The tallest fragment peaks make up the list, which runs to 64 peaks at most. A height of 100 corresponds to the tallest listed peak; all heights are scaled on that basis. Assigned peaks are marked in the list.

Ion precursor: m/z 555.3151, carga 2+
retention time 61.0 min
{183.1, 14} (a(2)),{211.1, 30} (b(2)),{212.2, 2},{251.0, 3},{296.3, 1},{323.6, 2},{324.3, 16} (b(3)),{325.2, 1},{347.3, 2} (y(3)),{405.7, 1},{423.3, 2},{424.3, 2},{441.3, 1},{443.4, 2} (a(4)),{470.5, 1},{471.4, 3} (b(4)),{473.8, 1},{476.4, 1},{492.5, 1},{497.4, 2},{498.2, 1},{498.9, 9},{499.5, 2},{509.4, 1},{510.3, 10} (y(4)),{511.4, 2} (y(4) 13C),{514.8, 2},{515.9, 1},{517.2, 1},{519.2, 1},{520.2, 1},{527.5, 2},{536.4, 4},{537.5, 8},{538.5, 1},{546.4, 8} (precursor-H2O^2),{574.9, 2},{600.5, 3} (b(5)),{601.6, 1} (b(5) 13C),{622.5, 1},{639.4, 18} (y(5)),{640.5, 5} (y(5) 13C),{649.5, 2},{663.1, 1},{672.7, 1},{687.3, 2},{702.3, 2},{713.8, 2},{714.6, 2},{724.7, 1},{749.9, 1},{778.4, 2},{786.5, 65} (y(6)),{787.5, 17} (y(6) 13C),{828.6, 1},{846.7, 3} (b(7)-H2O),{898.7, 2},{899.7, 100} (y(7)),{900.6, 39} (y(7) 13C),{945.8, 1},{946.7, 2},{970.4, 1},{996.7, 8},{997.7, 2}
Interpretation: (+26)-IALFEYTVK
P(correct): 0.50

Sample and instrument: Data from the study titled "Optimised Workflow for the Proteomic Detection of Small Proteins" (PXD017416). The sample was prepared from Bacillus subtilis subsp. subtilis str. 168. Conditions of this sample: strain: 168 trp+; material: cells (intracellular proteins); extract: Lys-C digest; method: LTQ Orbitrap Elite, CID. Spectra were acquired by CID fragmentation. Expect fragment mass errors of up to 0.5 m/z.